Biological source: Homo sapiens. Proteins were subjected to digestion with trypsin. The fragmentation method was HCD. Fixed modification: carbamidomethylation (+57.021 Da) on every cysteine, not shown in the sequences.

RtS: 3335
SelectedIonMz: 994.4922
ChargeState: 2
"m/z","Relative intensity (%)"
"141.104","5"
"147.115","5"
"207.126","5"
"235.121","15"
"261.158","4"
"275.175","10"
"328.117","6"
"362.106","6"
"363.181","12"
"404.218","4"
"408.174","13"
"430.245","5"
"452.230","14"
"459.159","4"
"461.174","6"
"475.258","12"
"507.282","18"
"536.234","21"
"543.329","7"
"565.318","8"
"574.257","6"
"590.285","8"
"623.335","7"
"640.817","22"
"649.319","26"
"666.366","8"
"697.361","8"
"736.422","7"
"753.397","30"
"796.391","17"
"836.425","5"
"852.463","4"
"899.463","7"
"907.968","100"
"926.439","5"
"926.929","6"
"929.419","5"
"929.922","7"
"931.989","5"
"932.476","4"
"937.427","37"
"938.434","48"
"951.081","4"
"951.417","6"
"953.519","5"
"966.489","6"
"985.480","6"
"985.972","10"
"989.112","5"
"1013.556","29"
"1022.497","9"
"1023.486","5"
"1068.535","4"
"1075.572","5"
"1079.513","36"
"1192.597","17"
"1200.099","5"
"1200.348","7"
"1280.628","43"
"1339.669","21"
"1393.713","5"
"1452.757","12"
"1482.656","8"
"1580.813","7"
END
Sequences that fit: {"[+42.0106]-MPHQLFIGGEFVDAEGAK": "99%"}
PTMs: acetylation on the N-terminus | Chemical formula: C90H134N22O27S | Calculated mass: 1986.9509 Da | Error: +9.5 ppm | Explained intensity: 49% | Cleavages seen: 13 of 17
Peak assignments: 147.115 is y1; 275.175 is y3; 404.218 is y4; 475.258 is y5; 590.285 is y6; 836.425 is y8; 1022.497 is y10; 1079.513 is y11; 1192.597 is y12; 1339.669 is y13; 1452.757 is y14; 1580.813 is y15; 907.968 is y17++; 408.174 is b3; 536.234 is b4; 649.319 is b5; 796.391 is b6; 966.489 is b8; 985.480 is precursor-H2O++; 985.972 is precursor-NH3++; 207.126 is int(PH-CO); 235.121 is int(PH); 363.181 is int(PHQ); 623.335 is int(PHQLF); 736.422 is int(PHQLFI)